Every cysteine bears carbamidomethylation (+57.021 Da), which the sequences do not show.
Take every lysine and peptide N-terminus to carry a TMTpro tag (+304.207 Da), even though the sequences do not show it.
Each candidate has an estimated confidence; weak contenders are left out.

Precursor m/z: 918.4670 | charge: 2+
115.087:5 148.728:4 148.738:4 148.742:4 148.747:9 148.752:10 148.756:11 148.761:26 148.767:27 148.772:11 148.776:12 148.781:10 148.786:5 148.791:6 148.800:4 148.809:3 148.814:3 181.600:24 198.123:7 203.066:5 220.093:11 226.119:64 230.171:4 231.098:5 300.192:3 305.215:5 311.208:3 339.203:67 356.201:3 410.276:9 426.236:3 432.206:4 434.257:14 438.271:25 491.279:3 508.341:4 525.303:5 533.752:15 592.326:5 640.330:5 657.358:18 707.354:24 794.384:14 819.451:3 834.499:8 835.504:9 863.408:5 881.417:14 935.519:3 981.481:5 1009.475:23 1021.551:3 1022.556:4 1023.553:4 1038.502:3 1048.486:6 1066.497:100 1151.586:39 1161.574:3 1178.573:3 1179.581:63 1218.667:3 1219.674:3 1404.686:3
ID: EGTDSSQGIPQLVSN
How sure: 99%
Mods: only the fixed ones
Formula: C70[13C]7H127N19[15N]2O30
Theoretical neutral mass: 1834.9233 Da
Precursor error: -2.1 ppm
Bond coverage: 11 of 14
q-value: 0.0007
Protein: T-complex protein 1 subunit eta (Cct7, P80313)
Position in protein: 11-25
Measured neutral mass: 1834.919 Da
Cleavage: one end was not made by the enzyme
Peak labels: y2 = 220.093, y6 = 657.358, b1 = 434.257, b2 = 491.279, b3 = 592.326, b4 = 707.354, b5 = 794.384, b6 = 881.417, b7 = 1009.475, b8 = 1066.497, b9 = 1179.581, b11 = 1404.686, y2-NH3 = 203.066, y6-NH3 = 640.330, b6-H2O = 863.408, b8-H2O = 1048.486, b9-H2O = 1161.574, a7 = 981.481, a8 = 1038.502, a9 = 1151.586, LVS internal = 300.192, IPQ internal = 339.203, PQLV internal = 438.271, PQLVS internal = 525.303, cleaved tag = 305.215

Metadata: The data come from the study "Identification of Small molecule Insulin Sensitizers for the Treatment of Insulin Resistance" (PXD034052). Derived from Mus musculus. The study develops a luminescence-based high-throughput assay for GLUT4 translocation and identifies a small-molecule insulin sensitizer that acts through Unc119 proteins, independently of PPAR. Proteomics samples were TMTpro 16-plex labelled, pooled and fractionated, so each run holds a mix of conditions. Conditions of this sample: multiplex: pooled TMTpro-16plex channels of mixed experimental conditions. For digestion, trypsin was used. Fragment spectra were generated by HCD and measured on Orbitrap Eclipse.